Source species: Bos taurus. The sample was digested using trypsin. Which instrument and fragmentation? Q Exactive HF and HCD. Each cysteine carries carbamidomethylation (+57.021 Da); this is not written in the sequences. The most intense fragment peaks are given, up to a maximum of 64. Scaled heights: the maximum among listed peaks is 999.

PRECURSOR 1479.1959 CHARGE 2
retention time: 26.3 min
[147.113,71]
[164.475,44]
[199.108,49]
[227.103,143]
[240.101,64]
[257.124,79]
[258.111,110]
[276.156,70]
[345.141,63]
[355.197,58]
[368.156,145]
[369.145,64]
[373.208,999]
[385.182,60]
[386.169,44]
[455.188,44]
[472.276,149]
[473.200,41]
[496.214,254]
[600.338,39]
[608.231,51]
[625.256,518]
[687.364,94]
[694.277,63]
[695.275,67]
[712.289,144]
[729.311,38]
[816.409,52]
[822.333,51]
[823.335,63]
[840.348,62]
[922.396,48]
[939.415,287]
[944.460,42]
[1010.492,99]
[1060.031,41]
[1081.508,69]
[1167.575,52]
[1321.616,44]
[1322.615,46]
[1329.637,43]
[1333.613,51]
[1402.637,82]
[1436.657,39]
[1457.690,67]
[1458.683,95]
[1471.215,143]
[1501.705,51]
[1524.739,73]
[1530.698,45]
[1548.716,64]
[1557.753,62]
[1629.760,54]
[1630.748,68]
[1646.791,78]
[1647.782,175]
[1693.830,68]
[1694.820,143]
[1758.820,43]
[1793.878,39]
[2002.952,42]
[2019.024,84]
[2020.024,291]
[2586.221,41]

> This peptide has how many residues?
25 residues.

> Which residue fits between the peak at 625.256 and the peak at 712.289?
The interval measures 87.033 and matches serine (S), residue mass 87.032.

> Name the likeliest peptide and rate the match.
(pyro)-QQQQESQVPEVHVEQQQQESQVPEK
ID confidence: firm, 99%

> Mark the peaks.
147.11 (y1), 199.11 (internal PE-28), 227.10 (internal PE), 240.10 (b2), 257.12 (internal QQ), 276.16 (y2), 345.14 (internal QES), 355.20 (y3-18), 368.16 (b3), 373.21 (y3), 385.18 (internal QQQ), 386.17 (internal QQE), 472.28 (y4), 473.20 (internal QQES), 496.21 (b4), 600.34 (y5), 608.23 (b5-17), 625.26 (b5), 687.36 (y6), 694.28 (b6-18), 712.29 (b6), 816.41 (y7), 822.33 (b7-18), 840.35 (b7), 922.40 (b8-17), 939.42 (b8), 944.46 (y8), 1457.69 (y12), 1458.68 (y12+i), 1629.76 (b14), 1693.83 (y14)